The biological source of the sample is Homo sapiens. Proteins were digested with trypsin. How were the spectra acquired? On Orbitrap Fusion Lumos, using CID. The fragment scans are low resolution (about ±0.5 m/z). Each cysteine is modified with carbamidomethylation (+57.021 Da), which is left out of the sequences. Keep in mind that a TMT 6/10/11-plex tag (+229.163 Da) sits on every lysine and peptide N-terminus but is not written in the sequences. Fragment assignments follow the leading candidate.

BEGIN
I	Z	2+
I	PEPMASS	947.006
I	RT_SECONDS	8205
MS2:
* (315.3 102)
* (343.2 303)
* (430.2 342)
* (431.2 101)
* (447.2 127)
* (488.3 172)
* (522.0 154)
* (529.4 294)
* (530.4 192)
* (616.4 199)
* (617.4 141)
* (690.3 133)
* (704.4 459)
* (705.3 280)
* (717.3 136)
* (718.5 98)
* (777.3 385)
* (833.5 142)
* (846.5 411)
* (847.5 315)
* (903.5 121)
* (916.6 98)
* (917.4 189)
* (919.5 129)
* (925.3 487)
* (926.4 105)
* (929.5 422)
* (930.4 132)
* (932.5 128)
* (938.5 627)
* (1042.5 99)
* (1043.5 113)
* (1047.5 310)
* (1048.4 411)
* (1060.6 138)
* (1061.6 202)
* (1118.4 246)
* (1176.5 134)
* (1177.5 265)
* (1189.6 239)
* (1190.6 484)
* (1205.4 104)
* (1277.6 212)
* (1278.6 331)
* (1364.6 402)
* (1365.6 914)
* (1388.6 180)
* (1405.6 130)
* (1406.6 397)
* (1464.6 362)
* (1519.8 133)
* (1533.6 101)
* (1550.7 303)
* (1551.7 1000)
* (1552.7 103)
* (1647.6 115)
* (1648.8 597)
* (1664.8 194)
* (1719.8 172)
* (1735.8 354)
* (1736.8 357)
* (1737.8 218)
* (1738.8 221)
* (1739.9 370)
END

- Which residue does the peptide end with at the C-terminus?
  Residue: arginine (R).

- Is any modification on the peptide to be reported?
  No, none to report.

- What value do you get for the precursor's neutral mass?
  The expression (m/z − 1.00728) × 2 evaluates to 1891.997 Da.

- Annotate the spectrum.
  488.3 (y4+) | 704.4 (y6+) | 833.5 (y7+) | 1047.5 (y9+) | 1176.5 (y10+) | 1277.6 (y11+) | 1364.6 (y12+) | 1550.7 (y14+) | 343.2 (b1+) | 430.2 (b2+) | 529.4 (b3+) | 616.4 (b4+) | 717.3 (b5+) | 846.5 (b6+) | 1060.6 (b8+) | 1189.6 (b9+) | 1405.6 (b11+) | 1533.6 (y14-NH3+) | 929.5 (b7-H2O+) | 1042.5 (b8-H2O+) | 315.3 (a1+) | 919.5 (a7+) | 431.2 (b2+ iso1) | 930.4 (b7-H2O+ iso1)

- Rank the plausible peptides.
  LSVSTETLESELEAR - 99%

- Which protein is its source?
  Leucine-rich repeat-containing protein 58 (LRRC58, Q96CX6), residues 21 to 35.

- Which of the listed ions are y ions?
  y4, y6, y7, y9, y10, y11, y12 and y14.